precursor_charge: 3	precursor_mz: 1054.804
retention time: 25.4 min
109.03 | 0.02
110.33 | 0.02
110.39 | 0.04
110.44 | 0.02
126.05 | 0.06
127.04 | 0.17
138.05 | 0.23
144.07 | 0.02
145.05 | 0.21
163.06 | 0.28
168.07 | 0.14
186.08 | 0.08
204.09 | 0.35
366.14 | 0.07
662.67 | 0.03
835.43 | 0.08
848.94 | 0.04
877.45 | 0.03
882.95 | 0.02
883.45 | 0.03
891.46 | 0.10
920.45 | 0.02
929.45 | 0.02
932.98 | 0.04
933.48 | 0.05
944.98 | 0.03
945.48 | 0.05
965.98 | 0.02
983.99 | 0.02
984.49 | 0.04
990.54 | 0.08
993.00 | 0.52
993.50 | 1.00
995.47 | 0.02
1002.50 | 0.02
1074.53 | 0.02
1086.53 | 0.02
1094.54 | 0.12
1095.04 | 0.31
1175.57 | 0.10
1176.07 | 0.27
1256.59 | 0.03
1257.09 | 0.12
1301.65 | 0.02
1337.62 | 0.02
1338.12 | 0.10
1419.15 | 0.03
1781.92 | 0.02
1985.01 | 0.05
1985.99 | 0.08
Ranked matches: no confident match
Neutral mass: 3161.390 Da

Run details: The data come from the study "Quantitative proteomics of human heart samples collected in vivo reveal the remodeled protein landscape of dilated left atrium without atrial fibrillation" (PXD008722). Material from Homo sapiens was analysed. Sample conditions: material: right atrium biopsy; clinical group: mitral valve regurgitation; fraction: 11. Protease: trypsin. Instrument: Q Exactive; fragmentation: HCD.